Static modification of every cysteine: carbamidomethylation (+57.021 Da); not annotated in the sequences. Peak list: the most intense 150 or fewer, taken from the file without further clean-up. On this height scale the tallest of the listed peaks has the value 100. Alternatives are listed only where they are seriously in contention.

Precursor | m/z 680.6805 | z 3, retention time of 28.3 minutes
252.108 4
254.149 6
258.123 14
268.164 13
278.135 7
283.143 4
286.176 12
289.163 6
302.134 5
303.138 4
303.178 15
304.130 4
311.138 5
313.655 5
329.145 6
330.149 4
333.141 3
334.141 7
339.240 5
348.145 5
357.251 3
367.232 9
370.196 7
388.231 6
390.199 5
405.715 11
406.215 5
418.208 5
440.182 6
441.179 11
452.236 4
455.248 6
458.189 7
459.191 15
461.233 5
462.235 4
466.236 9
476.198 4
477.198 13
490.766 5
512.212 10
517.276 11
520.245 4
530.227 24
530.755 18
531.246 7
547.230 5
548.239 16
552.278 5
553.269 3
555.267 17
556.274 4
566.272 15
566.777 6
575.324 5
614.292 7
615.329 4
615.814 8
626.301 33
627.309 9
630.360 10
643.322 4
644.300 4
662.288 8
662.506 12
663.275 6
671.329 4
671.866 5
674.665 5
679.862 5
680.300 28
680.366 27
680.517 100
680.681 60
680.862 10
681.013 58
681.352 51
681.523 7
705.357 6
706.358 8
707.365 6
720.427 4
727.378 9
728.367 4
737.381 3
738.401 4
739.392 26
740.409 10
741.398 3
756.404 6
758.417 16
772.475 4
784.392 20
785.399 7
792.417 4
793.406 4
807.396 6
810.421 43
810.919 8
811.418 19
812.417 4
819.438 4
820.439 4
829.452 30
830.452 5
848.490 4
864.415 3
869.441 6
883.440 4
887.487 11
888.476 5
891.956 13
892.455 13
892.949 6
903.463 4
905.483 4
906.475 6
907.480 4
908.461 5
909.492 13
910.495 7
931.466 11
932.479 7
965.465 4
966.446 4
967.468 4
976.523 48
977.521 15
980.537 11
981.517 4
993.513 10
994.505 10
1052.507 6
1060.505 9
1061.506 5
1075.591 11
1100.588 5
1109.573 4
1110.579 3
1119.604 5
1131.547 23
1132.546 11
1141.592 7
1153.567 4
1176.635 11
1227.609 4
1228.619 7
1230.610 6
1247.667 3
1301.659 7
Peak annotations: 278.135 y5++, 303.178 y3+, 313.655 y6++, 334.141 int(GFE), 370.196 y7++, 405.715 y8++, 406.215 y8++ isotope, 418.208 y4+, 455.248 y9++, 466.236 b9++, 490.766 y10++, 530.755 b10++, 555.267 y5+, 556.274 y5+ isotope, 566.272 b11++, 566.777 b11++ isotope, 614.292 b6+, 615.814 b12++, 626.301 y6+, 627.309 y6+ isotope, 674.665 precursor-H2O+++, 680.681 precursor+++, 681.013 precursor+++ isotope, 681.352 precursor+++ 2nd isotope, 705.357 y14-NH3++, 727.378 b7+, 739.392 y7+, 756.404 a8+, 784.392 b8+, 785.399 b8+ isotope, 792.417 y8-H2O+, 793.406 y8-NH3+, 810.421 y8+, 811.418 y8+ isotope, 812.417 y8+ 2nd isotope, 869.441 b17++, 909.492 y9+, 910.495 y9+ isotope, 931.466 b9+, 980.537 y10+, 1060.505 b10+, 1061.506 b10+ isotope, 1109.573 y11+, 1110.579 y11+ isotope, 1131.547 b11+, 1132.546 b11+ isotope, 1230.610 b12+, 1301.659 b13+
Top hit: GRGDEVLGFEAVALAHDGAR [confident]
PTMs: none; Elemental formula: C87H138N28O29; Calculated mass: 2039.0185 Da; Error: +0.6 ppm; Taxon: Myxococcus xanthus; Precursor neutral mass: 2039.020 Da

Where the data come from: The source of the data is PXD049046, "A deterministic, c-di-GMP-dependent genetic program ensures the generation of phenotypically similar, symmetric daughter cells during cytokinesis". The sample comes from Myxococcus xanthus. Recorded for this sample: material: cells; treatment: biotin 100 µM and cephalexin 35 µg/ml; time: 4 h; medium: 1% CTT liquid medium; extract: streptavidin enrichment of biotinylated proteins, on-bead tryptic digest. Protease for the digest: trypsin. Which instrument and fragmentation? Orbitrap Exploris 480 and HCD.